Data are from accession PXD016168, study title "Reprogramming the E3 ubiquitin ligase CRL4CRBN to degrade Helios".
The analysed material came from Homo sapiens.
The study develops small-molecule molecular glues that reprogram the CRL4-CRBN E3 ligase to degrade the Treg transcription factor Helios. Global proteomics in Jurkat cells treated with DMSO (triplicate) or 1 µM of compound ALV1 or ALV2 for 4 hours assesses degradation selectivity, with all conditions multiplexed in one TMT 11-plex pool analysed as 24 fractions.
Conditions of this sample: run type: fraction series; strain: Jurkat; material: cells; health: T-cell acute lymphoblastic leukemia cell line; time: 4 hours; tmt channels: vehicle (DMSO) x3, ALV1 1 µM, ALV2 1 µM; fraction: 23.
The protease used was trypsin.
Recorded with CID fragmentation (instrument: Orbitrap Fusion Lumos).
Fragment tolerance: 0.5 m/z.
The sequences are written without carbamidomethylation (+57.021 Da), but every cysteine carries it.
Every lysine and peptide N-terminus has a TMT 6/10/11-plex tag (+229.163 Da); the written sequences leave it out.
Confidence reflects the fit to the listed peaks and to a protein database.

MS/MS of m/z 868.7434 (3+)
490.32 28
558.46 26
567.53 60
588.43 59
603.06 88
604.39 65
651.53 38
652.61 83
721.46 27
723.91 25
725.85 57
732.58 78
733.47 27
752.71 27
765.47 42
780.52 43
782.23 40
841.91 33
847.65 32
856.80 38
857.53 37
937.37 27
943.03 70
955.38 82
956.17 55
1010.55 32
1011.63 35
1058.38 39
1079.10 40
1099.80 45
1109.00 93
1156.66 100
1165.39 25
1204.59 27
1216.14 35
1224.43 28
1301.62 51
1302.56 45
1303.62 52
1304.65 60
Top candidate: SLGTPEDGM[+15.9949]AVCMFMQNTLTR (confidence 0.90)
Calculated monoisotopic mass: 2603.2055 Da
Precursor mass error: +1.1 ppm
Bonds covered: 8 of 20
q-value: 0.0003
Protein: Ethylmalonyl-CoA decarboxylase (ECHDC1, Q9NTX5)
Observed mass: 2603.208 Da
Annotation:
490.32,y4
604.39,y5 +N
1010.55,y8 +FMQ
1301.62,y10 +CM
651.53,y10^2+
588.43,b4
1204.59,b10
603.06,b10^2+
1303.62,b11 +V
652.61,b11^2+
937.37,b15^2+
1058.38,b17^2+ +QN
1165.39,b19^2+ +TL
732.58,b12^2+ or y6
1302.56,y10 iso1